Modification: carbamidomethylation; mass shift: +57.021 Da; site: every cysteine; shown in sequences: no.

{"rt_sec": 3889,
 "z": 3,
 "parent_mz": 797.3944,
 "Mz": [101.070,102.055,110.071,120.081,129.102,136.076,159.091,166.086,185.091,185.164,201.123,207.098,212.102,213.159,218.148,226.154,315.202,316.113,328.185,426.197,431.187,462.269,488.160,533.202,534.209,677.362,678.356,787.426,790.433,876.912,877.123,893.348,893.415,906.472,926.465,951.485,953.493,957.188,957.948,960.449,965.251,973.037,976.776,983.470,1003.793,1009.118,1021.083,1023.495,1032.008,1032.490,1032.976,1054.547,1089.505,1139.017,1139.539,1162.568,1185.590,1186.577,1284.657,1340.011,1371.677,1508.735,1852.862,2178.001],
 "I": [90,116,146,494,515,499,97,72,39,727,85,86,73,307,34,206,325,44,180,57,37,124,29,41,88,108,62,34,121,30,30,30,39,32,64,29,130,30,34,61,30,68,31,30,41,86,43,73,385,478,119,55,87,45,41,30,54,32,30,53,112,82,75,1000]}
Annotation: y(2) 218.148; y(3) 315.202; y(4) 462.269; y(6) 677.362; y(7) 790.433; y(8) 953.493; y(9) 1054.547; y(10) 1185.590; y(11) 1284.657; y(12) 1371.677; y(13) 1508.735; y(15) 2+ 876.912; y(17) 2+ 983.470; y(18) 2+ 1032.008; y(19) 2178.001; y(19) 2+ 1089.505; b(2) 213.159; b(3) 328.185; y(2)-NH3 201.123; y(18)-NH3 2+ 1023.495; a(2) 185.164; internal PN 212.102; internal PK 226.154; internal VDPN 426.197; imm. Q 101.070; imm. E 102.055; imm. H 110.071; imm. F 120.081; imm. Y 136.076
Top hit: IVDPNVDEHSVMTYLSQFPKA, 99%
Mods: none
Elemental formula: C107H164N26O34S
Calculated mass: 2389.1624 Da
Error: -0.4 ppm
Explained intensity: 68%
Bond coverage: 15 of 20
Residues whose order the peaks leave open: I1-V2, N5-V6, D7-E8, S16-Q17, K20-A21

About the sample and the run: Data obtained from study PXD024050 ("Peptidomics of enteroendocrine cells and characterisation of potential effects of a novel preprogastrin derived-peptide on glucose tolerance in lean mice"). This one is from Mus musculus. The analysis was done without digesting the sample with a protease. Analysis was carried out on Q Exactive.